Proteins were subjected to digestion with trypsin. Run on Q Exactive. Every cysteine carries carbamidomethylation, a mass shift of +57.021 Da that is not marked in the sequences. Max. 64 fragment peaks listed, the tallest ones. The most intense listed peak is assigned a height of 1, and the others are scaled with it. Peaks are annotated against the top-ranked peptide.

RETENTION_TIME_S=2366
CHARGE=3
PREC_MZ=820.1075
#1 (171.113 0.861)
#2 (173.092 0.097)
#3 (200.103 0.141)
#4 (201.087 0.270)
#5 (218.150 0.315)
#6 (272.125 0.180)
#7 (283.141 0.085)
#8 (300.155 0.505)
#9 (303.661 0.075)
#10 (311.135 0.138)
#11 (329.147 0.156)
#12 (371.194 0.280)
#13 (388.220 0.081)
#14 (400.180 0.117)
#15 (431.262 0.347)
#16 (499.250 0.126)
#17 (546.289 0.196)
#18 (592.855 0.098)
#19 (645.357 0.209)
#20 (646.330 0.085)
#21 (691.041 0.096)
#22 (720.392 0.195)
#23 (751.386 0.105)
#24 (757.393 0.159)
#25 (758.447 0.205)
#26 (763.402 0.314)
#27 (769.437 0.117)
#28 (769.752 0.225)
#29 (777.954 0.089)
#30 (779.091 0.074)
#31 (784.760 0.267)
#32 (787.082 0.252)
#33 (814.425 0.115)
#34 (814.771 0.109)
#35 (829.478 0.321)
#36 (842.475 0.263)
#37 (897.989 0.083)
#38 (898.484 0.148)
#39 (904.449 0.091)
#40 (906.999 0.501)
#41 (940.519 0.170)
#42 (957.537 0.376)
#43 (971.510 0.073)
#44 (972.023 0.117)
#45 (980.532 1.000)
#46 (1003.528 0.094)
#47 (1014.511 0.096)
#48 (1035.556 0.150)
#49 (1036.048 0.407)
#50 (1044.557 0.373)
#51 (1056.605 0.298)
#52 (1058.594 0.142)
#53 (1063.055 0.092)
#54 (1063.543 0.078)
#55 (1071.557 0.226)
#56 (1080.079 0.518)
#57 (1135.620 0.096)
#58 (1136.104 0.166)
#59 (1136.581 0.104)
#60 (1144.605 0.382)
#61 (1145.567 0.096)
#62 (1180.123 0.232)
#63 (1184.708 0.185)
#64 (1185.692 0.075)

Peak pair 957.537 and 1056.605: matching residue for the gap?
Gap 99.068: valine (V), residue mass 99.068.

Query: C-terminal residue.
K = lysine.

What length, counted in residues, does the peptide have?
The peptide is 22 residues long.

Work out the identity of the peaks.
218.150: y2 +AK | 431.262: y4 +NV | 546.289: y5 +D | 645.357: y6 +V | 758.447: y7 +L | 829.478: y8 +A | 957.537: y9 +Q | 1056.605: y10 +V | 1184.708: y11 +K | 592.855: y11²⁺ | 777.954: y14²⁺ +QNK | 842.475: y15²⁺ +E | 906.999: y16²⁺ +E | 980.532: y17²⁺ +F | 1044.557: y18²⁺ +Q | 1080.079: y19²⁺ +A | 720.392: y19³⁺ | 1144.605: y20²⁺ +E | 763.402: y20³⁺ | 1180.123: y21²⁺ +A | 787.082: y21³⁺ | 171.113: b2 +VA | 300.155: b3 +E | 371.194: b4 +A | 499.250: b5 +Q | 751.386: b13²⁺ | 1071.557: b19²⁺ | 940.519: y9-NH3 | 769.437: y14-NH3²⁺ | 897.989: y16-H2O²⁺ | 972.023: y17-NH3²⁺ | 1035.556: y18-H2O²⁺ | 1036.048: y18-NH3²⁺ | 814.425: p-NH3³⁺ | 173.092: int. AE-CO | 200.103: int. AQ | 201.087: int. AE | 272.125: int. AEA | 311.135: int. EAQ-H2O | 329.147: int. EAQ | 400.180: int. AEAQ | 898.484: y16-H2O²⁺+i

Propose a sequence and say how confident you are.
VAEAQFEEQNKKVQALVDNVAK
Confidence: 99%